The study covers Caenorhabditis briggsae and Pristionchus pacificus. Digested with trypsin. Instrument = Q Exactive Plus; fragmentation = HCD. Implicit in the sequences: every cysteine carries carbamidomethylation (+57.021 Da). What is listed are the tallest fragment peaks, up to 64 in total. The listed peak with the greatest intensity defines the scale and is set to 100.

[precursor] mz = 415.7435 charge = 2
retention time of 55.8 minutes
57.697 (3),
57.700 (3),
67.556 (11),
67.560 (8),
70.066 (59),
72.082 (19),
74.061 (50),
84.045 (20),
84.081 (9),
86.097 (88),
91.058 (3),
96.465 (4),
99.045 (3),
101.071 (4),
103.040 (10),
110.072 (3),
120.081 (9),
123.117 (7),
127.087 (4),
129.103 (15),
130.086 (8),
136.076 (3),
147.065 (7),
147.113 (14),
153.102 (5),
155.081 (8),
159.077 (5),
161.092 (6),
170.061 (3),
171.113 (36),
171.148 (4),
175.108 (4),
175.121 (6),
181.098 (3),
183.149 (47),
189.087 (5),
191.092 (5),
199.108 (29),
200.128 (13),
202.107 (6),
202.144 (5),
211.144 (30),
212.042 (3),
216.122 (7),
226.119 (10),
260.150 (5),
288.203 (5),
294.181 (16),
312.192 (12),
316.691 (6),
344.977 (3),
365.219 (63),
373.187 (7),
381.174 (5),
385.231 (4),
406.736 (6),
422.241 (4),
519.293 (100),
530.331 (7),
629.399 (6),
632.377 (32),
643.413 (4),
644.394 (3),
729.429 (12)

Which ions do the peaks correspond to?
147.113  y1 +K
294.181  y2 +F
422.241  y3 +Q
519.293  y4 +P
260.150  y4++
632.377  y5 +L
316.691  y5++
729.429  y6 +P
365.219  y6++
199.108  b2 +TP
312.192  b3 +L
129.103  y1-H2O
130.086  y1-NH3
181.098  b2-H2O
74.061  a1
171.113  a2
406.736  prec-H2O++
183.149  internal-PL-CO
211.144  internal-PL
226.119  internal-PQ
373.187  internal-PQF
70.066  imm. P
84.045  imm. Q-NH3
84.081  imm. K-NH3
86.097  imm. L/I
101.071  imm. Q
120.081  imm. F

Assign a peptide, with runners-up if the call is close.
  TPLPQFK 0.99

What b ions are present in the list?
b2 and b3.

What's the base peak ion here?
m/z 519.293 is assigned as y4, that is, the last 4 residues (PQFK), charge 1+.

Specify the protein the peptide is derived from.
thioredoxin-dependent peroxiredoxin (WBGene00100880, A0A454Y1I6, Pristionchus pacificus), residues 32 to 38.

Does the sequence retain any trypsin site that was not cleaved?
Count: 0.